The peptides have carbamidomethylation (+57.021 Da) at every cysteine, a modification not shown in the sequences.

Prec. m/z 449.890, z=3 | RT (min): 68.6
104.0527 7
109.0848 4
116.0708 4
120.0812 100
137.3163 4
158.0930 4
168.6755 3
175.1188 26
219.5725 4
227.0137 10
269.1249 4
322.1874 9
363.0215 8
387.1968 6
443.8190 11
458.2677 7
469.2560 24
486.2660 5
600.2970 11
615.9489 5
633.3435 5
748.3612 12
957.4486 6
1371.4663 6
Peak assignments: {"y1": 175.1188, "y2": 322.1874, "y3": 469.2560, "y4": 600.2970, "b3": 387.1968, "b4": 486.2660, "b6": 748.3612, "y1-17": 158.0930, "b2-17": 269.1249, "M immonium": 104.0527, "F immonium": 120.0812}
Assignment: ERTVFDMFFR, 0.99
Mods: none; Monoisotopic mass: 1346.6441 Da; Bonds covered: 6 of 9; From protein: Nicotinate phosphoribosyltransferase (pncB, A0A0B7H075); Residues whose order the peaks leave open: E1-T3, F5-D6

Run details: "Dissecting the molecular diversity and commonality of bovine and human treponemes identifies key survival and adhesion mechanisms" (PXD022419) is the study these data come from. Sample conditions: material: cell pellet. Digested with trypsin. Data were collected on Q Exactive.